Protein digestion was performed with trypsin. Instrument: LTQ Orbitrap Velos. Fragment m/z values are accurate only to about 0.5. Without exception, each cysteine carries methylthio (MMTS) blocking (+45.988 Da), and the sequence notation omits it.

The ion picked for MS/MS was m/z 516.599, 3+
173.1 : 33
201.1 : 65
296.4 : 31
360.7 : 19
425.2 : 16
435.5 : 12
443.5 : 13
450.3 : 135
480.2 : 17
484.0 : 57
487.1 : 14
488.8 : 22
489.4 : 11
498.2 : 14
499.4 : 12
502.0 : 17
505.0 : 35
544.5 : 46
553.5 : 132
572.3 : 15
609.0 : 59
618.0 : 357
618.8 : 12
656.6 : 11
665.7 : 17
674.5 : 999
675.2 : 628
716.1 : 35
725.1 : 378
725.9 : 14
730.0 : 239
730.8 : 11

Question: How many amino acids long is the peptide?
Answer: It has 12 residues.

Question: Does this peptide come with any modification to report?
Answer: No modifications to list.

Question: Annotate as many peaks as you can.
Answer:
173.1 a2
201.1 b2
296.4 b3-18
450.3 y10^3
553.5 y8^2
609.0 y9-18^2
618.0 y9^2
674.5 y10^2
716.1 y11-18^2
725.1 y11^2

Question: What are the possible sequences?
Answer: VTLEEQEFHLFR
Chance of being right: 99%

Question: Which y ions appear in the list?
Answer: y8, y9, y10 and y11.

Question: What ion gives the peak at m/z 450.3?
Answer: That's y10^3 at m/z 450.3, in other words the last 10 residues (LEEQEFHLFR), charge 3+.